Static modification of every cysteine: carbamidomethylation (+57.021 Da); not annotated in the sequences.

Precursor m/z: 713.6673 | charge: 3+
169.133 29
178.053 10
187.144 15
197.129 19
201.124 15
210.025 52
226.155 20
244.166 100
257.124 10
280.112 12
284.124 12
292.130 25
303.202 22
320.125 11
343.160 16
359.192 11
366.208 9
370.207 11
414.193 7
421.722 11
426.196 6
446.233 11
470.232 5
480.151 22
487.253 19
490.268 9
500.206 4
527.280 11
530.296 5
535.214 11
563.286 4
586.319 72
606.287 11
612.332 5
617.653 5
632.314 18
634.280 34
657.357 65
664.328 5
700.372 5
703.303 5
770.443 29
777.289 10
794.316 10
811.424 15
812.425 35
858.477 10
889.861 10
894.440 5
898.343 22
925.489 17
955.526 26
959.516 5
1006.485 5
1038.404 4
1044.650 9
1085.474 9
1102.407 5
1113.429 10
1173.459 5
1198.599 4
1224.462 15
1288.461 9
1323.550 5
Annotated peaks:
226.155 → y2-H2O
244.166 → y2
257.124 → internal AGGA
292.130 → b2
320.125 → internal FGD
343.160 → internal ENV
359.192 → y3
470.232 → y4-NH3
480.151 → internal CFGD
487.253 → y4
535.214 → b4
586.319 → y5
606.287 → a5
634.280 → b5
657.357 → y6
664.328 → y14-H2O^2+
770.443 → y7
777.289 → b6-NH3
794.316 → b6
955.526 → y10
1113.429 → b9
1198.599 → y13
1224.462 → b11-NH3
Candidates, best first:
- YQENVCFGDAGGALAVQDPK: firm
Calculated mass: 2137.9739 Da
Precursor mass error: +2.9 ppm
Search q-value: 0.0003
Order not fixed by the main ion series: Y1-Q2, E3-N4, G8-D9, G11-A13, P19-K20

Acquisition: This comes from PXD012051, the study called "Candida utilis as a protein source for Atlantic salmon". The sample was obtained from Salmo salar. Sample conditions: material: blood plasma. Protease: trypsin. Acquired on Q Exactive.